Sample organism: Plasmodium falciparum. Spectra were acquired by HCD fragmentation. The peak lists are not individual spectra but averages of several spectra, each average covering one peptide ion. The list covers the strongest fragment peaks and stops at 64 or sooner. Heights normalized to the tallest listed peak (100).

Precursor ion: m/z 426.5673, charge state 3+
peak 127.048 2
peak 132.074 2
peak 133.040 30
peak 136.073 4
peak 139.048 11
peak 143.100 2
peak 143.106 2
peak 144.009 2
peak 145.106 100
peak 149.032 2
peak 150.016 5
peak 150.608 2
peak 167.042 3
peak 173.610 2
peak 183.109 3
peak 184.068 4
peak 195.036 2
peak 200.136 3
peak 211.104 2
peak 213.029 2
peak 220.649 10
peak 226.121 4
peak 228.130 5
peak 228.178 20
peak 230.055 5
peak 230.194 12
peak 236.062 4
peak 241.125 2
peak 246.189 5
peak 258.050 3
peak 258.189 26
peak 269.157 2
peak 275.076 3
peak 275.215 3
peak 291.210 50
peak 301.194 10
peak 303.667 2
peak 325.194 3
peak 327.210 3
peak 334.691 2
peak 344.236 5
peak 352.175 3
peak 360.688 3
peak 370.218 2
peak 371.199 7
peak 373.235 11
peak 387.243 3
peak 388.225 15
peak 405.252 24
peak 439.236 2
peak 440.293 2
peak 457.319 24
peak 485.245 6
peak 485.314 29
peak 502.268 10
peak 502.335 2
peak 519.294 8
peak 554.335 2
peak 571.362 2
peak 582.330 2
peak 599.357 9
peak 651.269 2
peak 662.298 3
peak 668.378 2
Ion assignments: 133.040: imm. C(cam), 145.106: cleaved tag, 200.136: internal NL-CO, 228.130: internal NL, 230.194: a1+, 258.189: b1+, 275.076: internal NC(cam), 291.210: y1+, 344.236: a2+, 387.243: y2-H2O+, 388.225: y2-NH3+, 405.252: y2+, 457.319: a3+, 485.314: b3+, 502.268: y3-NH3+, 519.294: y3+, 571.362: a4+, 582.330: b4-NH3+, 599.357: b4+, 662.298: y4-NH3+
Leading candidate: (itraq4)-INLNC(cam)NNK(itraq4)
Chance of being right: 0.99
Other contenders: none
PTMs: an iTRAQ 4-plex tag on the N-terminus, carbamidomethylation on C5 and an iTRAQ 4-plex tag on K8 | Intensity explained: 68% | Bonds covered: 6 of 7 | Stretches of unproven order: N2-L3